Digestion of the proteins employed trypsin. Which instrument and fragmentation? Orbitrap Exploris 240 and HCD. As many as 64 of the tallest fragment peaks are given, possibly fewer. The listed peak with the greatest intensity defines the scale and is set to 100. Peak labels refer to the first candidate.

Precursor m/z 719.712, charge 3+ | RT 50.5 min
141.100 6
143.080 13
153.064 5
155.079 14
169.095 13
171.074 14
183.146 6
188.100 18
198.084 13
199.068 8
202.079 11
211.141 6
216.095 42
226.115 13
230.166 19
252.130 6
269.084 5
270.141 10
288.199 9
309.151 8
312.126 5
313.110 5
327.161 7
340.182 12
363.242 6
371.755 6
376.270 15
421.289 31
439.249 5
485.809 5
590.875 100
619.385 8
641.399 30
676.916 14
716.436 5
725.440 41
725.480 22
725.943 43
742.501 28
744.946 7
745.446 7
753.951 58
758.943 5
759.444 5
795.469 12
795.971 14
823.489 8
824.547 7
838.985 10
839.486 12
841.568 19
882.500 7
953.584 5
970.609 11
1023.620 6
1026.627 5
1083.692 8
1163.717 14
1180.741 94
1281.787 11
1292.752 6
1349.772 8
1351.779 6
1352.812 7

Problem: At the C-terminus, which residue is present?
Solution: That is lysine (K).

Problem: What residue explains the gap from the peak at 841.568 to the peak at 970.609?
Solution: That is a gap of 129.041, so it matches glutamate (E) (residue mass 129.043).

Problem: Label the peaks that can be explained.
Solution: 376.270 is y1, 742.501 is y4, 371.755 is y4²⁺, 841.568 is y5, 421.289 is y5²⁺, 970.609 is y6, 485.809 is y6²⁺, 1083.692 is y7, 1180.741 is y8, 590.875 is y8²⁺, 1281.787 is y9, 641.399 is y9²⁺, 676.916 is y10²⁺, 725.440 is y11²⁺, 753.951 is y12²⁺, 216.095 is b2, 725.480 is y4-NH3, 363.242 is y4-NH3²⁺, 824.547 is y5-NH3, 953.584 is y6-NH3, 1163.717 is y8-NH3, 716.436 is y11-H2O²⁺, 744.946 is y12-H2O²⁺, 198.084 is b2-H2O, 199.068 is b2-NH3, 312.126 is b3-H2O, 313.110 is b3-NH3, 188.100 is a2, 141.100 is PA-CO internal, 155.079 is GP internal, 169.095 is PA internal, 183.146 is PL-CO internal, 202.079 is NS internal, 211.141 is PL internal, 226.115 is GPA internal, 252.130 is PAT-H2O internal, 270.141 is PAT internal, 327.161 is GPAT internal, 340.182 is PLE internal, 439.249 is PLEV internal, 230.166 is tag ion, 725.943 is y11²⁺ M+1, 745.446 is y12-H2O²⁺ M+1

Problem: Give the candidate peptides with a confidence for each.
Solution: NTNSSM[Oxidation]GPATPLEVPLRK[TMT6plex] (firm, 99%)

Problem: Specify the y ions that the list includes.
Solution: y1, y4, y5, y6, y7, y8, y9, y10, y11 and y12.

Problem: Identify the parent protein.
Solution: Tudor and KH domain-containing protein (Tdrkh, Q80VL1), residues 239 to 256.

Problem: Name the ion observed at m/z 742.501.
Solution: That's y4 at m/z 742.501, in other words the last 4 residues (PLRK), charge 1+.

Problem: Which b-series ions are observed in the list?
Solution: b2.